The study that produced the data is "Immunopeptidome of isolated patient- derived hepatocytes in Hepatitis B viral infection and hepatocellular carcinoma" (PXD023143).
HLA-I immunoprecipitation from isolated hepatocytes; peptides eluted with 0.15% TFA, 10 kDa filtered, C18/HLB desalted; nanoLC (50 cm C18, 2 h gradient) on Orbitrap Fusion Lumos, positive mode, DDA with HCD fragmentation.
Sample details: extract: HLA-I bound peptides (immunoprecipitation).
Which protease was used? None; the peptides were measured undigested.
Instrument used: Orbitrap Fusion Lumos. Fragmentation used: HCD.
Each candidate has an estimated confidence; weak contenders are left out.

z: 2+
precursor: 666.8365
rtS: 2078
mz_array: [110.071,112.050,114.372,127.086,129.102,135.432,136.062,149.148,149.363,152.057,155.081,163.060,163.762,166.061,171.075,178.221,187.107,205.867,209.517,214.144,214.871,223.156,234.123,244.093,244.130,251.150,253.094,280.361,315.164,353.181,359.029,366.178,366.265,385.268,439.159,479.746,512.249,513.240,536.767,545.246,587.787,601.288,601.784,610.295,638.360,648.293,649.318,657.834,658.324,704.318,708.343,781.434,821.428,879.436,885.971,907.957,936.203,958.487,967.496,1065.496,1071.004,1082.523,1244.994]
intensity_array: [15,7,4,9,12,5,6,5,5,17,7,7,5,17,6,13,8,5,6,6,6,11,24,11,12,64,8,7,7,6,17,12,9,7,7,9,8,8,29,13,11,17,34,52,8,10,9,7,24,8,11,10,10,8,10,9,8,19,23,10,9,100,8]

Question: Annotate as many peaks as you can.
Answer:
512.25  y4
781.43  y6
967.50  y8
1082.52  y9
610.30  y10 2+
251.15  b2
366.18  b3
708.34  b6
821.43  b7
958.49  b8
479.75  b8 2+
536.77  b9 2+
601.29  b10 2+
879.44  y7-NH3
1065.50  y9-NH3
601.78  y10-NH3 2+
223.16  a2
657.83  precursor-H2O 2+
658.32  precursor-NH3 2+
244.09  internal NE
253.09  internal HD
439.16  internal HDAD
110.07  imm(H)

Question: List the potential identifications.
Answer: LHDADRIHNEL
Chance of being right: 99%
Not ruled out: nothing close

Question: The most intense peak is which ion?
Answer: The signal at m/z 1082.523 corresponds to y9, namely the last 9 residues (DADRIHNEL), charge 1+.

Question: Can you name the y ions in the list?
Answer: y4, y6, y8, y9 and y10.